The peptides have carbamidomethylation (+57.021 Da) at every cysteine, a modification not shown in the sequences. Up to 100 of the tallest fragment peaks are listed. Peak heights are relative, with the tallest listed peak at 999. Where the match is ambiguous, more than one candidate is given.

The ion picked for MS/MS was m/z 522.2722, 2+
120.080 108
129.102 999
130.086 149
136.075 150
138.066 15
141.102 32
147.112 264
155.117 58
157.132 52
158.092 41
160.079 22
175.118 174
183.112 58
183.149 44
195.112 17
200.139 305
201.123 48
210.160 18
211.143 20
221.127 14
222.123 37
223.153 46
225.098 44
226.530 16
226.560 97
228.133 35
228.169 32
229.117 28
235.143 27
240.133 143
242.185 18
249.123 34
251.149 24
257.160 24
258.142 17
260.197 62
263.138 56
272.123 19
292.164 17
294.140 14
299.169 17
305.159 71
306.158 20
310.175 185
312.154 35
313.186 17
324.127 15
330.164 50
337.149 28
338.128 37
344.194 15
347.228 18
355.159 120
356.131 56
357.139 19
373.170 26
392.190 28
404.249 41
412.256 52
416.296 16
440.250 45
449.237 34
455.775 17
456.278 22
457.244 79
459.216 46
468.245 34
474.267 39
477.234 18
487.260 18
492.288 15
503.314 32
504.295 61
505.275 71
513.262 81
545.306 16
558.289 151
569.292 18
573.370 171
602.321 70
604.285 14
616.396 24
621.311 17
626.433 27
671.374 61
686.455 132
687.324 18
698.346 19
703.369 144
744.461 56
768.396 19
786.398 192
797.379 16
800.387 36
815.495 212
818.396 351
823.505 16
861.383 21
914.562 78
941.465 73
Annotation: y1 = 147.11, y2 = 310.18, y3 = 457.24, y4 = 558.29, y5 = 671.37, y6 = 786.40, b2 = 258.14, b3 = 373.17, y1-18 = 129.10, y1-17 = 130.09, y2-18 = 292.16, y6-18 = 768.40, y7-17^2+ = 449.24, b2-18 = 240.13, b3-18 = 355.16, b4-18 = 468.25, b5-18 = 569.29, prec-18^2+ = 513.26, internal-DIT-18 = 312.15, internal-DIT = 330.16, internal-DITF = 477.23, immonium F = 120.08, immonium Y = 136.08
Interpretation: EKDITFYK, probability 99%
Mods: none
Precursor mass error: -3.5 ppm
Species: Fervidobacterium pennivorans
Precursor neutral mass: 1042.530 Da
Residues the ladder does not order: E1-K2
Likely also present: NIDTGAGLER, 2+, precursor 523.27. Ions: y1 = 175.12, b2 = 228.13, y4 = 474.27, y5 = 545.31, y6 = 602.32, y7 = 703.37, y8 = 818.40

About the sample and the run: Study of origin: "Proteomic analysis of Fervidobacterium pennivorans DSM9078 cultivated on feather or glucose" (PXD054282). The sample was obtained from Fervidobacterium pennivorans DSM 9078. Sample conditions: strain: DSM 9078; genome: CP003260. Proteins were proteolysed with trypsin. Instrument used: Orbitrap Exploris 480.